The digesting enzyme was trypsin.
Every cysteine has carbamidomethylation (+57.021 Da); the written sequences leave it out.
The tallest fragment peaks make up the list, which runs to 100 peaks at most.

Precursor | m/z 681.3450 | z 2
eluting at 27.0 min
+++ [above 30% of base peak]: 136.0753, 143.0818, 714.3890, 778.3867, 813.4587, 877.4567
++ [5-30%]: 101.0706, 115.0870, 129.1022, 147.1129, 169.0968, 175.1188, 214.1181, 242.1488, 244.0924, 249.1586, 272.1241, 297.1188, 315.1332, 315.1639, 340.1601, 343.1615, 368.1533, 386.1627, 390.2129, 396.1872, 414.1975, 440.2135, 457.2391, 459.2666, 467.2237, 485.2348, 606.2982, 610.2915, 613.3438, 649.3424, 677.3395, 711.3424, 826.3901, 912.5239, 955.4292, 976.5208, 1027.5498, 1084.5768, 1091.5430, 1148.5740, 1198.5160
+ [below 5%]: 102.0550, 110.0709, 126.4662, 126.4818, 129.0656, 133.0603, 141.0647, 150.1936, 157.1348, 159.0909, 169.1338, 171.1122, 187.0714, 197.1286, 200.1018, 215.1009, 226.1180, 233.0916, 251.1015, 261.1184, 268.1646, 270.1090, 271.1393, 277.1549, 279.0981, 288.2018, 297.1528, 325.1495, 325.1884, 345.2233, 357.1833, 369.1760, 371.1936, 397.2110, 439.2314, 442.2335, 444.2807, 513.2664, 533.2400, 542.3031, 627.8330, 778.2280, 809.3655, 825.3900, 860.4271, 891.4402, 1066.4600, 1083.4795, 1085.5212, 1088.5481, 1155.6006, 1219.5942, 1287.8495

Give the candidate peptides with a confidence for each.
AAAGDVVTAM(+15.99)NGIR (firm)

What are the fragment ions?
y1 175.12
y2 288.20
y3 345.22
y4 459.27
y5 606.30
y6 677.34
y7 778.39
y8 877.46
y8(2+) 439.23
y9 976.52
y10 1091.54
y11 1148.57
y12 1219.59
b2 143.08
b3 214.12
b4 271.14
b5 386.16
b6 485.23
y5-CH4SO 542.30
y6-CH4SO 613.34
y7-CH4SO 714.39
y8-CH4SO 813.46
y8-NH3 860.43
y9-CH4SO 912.52
y10-CH4SO 1027.55
y11-CH4SO 1084.58
b5-H2O 368.15
b6-H2O 467.22
a2 115.09
a6 457.24
precursor-CH4SO(2+) 649.34
int AG-CO 101.07
int AG 129.07
int GI 171.11
int AAG 200.10
int DV 215.10
int AGD 244.09
int GDV 272.12
int AGDV 343.16
int GDVV 371.19

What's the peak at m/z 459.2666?
m/z 459.2666 is labelled y4, which refers to the last 4 residues (NGIR), charge 1+.

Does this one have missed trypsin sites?
None were missed.